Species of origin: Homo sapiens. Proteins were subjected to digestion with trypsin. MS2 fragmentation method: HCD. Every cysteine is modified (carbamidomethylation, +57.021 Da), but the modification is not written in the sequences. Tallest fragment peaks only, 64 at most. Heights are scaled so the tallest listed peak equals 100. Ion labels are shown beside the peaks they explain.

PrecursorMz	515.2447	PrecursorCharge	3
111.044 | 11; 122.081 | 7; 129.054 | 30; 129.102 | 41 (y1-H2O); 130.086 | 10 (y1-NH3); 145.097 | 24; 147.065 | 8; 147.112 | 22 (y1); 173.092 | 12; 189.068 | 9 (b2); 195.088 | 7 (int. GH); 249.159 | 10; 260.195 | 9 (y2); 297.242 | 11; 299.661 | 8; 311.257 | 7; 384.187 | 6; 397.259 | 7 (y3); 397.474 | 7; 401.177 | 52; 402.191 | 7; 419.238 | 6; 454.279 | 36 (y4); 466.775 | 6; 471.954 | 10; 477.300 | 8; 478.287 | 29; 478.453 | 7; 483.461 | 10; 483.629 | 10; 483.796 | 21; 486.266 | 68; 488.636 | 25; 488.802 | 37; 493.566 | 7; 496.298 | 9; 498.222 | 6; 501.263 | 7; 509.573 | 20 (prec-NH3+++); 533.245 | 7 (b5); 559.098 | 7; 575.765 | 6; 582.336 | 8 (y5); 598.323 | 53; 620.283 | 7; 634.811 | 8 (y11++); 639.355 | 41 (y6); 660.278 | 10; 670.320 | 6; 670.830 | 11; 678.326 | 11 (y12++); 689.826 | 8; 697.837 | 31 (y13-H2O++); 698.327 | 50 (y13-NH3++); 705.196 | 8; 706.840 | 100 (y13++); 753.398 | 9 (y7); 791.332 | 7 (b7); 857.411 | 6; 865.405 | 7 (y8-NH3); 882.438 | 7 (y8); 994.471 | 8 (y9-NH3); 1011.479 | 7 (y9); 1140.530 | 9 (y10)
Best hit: MGSKEEENGQGHLK (confident)
Modified residues: none | Elemental formula: C62H102N20O24S | Mass error: +1.7 ppm | Backbone bonds with an ion: 13 of 13 | Taxon: Homo sapiens | Stretches of unproven order: none